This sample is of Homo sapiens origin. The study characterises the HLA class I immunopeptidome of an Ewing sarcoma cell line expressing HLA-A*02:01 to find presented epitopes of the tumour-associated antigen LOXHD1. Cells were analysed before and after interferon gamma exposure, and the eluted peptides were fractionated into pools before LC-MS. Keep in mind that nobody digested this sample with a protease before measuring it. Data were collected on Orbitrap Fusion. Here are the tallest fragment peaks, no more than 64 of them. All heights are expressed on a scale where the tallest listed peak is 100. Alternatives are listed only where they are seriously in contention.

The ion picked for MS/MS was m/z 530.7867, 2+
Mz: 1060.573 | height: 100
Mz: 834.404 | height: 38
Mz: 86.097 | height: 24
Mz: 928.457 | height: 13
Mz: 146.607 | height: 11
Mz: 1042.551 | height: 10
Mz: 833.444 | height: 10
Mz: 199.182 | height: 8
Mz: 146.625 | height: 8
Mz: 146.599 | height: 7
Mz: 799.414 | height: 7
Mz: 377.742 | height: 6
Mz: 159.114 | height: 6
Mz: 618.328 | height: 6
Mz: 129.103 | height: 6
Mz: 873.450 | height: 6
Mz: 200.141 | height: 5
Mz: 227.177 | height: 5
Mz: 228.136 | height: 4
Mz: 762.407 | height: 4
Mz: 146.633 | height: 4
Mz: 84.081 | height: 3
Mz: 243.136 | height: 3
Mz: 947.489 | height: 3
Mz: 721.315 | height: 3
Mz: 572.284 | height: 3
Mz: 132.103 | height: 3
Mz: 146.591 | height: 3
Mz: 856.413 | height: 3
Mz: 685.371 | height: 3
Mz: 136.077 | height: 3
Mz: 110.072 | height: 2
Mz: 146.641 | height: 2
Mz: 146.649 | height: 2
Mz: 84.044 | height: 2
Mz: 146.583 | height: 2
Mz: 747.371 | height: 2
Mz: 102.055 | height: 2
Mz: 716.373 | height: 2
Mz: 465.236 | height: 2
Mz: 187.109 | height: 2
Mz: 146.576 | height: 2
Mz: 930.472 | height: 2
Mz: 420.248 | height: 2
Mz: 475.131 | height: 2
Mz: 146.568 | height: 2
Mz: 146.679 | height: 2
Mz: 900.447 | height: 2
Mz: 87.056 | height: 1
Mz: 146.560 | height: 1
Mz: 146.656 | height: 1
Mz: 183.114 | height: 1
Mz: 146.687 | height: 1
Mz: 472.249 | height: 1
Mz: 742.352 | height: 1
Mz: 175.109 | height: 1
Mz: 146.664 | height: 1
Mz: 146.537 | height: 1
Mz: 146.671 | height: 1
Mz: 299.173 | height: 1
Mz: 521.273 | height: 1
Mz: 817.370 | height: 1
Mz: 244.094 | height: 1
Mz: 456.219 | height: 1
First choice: LLSESNERL
Match confidence: 0.99
Chemical formula: C44H77N13O17 | Measured neutral mass: 1059.559 Da | Residues whose order the peaks leave open: S5-R8
Peak labels:
parent: 1060.573
y7: 834.404
L/I immonium: 86.097
a2: 199.182
y5: 618.328
b2: 227.177
y8: 947.489
y1: 132.103
E-H2O immonium: 84.044
y6: 747.371
E immonium: 102.055
N immonium: 87.056
y7-NH3: 817.370